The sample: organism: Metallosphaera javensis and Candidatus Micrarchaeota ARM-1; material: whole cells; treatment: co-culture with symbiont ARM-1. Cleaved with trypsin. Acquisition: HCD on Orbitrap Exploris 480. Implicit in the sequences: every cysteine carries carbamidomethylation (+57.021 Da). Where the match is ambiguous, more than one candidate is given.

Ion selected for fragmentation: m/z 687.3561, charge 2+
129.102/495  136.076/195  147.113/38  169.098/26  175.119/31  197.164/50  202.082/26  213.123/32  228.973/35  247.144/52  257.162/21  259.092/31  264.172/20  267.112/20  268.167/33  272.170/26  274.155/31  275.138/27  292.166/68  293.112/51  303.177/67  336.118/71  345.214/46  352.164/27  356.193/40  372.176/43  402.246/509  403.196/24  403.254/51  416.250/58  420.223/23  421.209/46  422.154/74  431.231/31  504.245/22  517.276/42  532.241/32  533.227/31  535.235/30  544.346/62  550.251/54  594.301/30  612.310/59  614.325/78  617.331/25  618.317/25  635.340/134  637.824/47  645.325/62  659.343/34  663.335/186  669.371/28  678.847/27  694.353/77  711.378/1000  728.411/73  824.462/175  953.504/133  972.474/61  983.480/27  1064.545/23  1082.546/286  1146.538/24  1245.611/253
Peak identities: no assignments
Possible identities: no confident match
Measured neutral mass: 1372.698 Da